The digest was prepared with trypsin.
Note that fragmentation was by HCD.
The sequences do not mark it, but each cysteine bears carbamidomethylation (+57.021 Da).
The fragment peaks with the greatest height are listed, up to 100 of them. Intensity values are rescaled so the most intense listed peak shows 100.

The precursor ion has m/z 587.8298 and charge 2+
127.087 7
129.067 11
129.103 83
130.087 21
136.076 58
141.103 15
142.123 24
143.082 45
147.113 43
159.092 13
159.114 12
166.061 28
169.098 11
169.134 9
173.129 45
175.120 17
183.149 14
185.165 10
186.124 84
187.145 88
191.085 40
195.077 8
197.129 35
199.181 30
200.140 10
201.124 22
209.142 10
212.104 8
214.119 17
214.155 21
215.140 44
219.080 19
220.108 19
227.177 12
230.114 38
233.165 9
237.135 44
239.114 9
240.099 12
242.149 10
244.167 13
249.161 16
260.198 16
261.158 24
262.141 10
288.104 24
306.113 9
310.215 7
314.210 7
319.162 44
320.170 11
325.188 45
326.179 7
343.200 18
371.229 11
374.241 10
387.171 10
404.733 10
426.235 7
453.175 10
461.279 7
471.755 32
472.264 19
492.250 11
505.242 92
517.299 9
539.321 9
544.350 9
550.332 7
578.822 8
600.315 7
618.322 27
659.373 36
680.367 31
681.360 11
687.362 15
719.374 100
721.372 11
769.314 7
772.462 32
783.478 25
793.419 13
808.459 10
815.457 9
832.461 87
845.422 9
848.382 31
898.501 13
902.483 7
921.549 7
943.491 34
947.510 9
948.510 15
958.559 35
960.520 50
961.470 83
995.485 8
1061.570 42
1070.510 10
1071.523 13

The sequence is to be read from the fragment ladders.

The precursor's neutral mass is 1173.645 Da, given m/z 587.8298 and charge 2+.

y ladder (C-terminus first), start = water + proton (19.018):
y1 147.113: +128.095 = K
y2 262.141: +115.028 = D
y3 319.162: +57.021 = G
y4 505.242: +186.080 = W
y5 618.322: +113.080 = L/I
y6 719.374: +101.052 = T
y7 832.461: +113.087 = L/I
y8 960.520: +128.059 = Q
y9 1061.570: +101.050 = T
Delta mass, final y ion to intact peptide (MH+): 113.08 = L/I

b series | from N-terminus | start H+ (1.007):
b2 215.140: +214.133 = possibly L/I + T (order not shown)
b3 343.200: +128.060 = Q

The match is ITQITIWGDK (calculated mass 1173.639 Da). The ladders do not distinguish L from I.

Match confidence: very strong, 99%
Fragment annotation: 147.113 (y1), 262.141 (y2), 319.162 (y3), 505.242 (y4), 618.322 (y5), 719.374 (y6), 832.461 (y7), 960.520 (y8), 1061.570 (y9), 215.140 (b2), 343.200 (b3), 129.103 (y1-18), 130.087 (y1-17), 600.315 (y5-18), 943.491 (y8-17), 471.755 (y8-18^2), 197.129 (b2-18), 325.188 (b3-18), 539.321 (b5-18), 187.145 (a2), 578.822 (prec-18^2), 159.092 (W immonium)
Probably mixed in: VHTVLISTQHAEDIKYEQLK, 4+, precursor 588.82. Ions: 237.135 (b2), 260.198 (y2), 517.299 (y4), 680.367 (y5), 808.459 (y6), 921.549 (y7)